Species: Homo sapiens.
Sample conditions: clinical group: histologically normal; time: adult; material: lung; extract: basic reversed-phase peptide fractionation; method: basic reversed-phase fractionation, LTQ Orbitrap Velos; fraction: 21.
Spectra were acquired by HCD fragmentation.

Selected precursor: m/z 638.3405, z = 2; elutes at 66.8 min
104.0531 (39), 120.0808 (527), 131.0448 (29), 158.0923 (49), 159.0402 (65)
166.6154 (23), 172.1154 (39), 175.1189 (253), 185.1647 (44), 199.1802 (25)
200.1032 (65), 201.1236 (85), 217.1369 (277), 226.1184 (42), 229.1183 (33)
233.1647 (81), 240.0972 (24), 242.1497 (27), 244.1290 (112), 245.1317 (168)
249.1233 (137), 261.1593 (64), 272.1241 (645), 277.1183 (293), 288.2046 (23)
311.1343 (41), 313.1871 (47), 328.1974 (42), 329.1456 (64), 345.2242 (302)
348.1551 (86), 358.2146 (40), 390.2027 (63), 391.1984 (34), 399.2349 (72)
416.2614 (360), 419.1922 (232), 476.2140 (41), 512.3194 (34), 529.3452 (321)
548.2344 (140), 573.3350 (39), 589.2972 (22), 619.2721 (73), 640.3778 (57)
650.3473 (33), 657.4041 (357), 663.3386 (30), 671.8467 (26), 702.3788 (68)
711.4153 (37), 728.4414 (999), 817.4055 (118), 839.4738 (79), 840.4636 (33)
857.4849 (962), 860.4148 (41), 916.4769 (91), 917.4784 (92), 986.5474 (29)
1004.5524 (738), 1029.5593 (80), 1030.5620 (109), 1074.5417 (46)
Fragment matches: imm. F at 120.08, a1 at 131.04, y1-NH3 at 158.09, b1 at 159.04, y1 at 175.12, internal AQ at 200.10, internal IF-CO at 233.16, internal QI at 242.15, a2 at 244.13, internal FE-CO at 249.12, internal IF at 261.16, b2 at 272.12, internal FE at 277.12, y2 at 288.20, internal EAQ-H2O at 311.13, internal AQI at 313.19, y3-NH3 at 328.20, internal EAQ at 329.15, y3 at 345.22, internal FEA at 348.16, internal IFE at 390.20, a3 at 391.20, y4-NH3 at 399.23, y4 at 416.26, b3 at 419.19, internal FEAQ at 476.21, y5-NH3 at 512.32, y5 at 529.35, b4 at 548.23, b5 at 619.27, y6-NH3 at 640.38, y6 at 657.40, y7-NH3 at 711.42, y7 at 728.44, y8-H2O at 839.47, y8-NH3 at 840.46, y8 at 857.48, b7 at 860.41, y9-H2O at 986.55, y9 at 1004.55
Candidate sequences:
1. (+43.01)-DIFEAQIAGLR: 0.99
Theoretical neutral mass: 1274.6619 Da | Cleavages seen: 10 of 10 | Protein match: Keratin, type II cytoskeletal 7 (KRT7, P08729) | Organism: Homo sapiens | Measured neutral mass: 1274.666 Da | Residues whose order the peaks leave open: none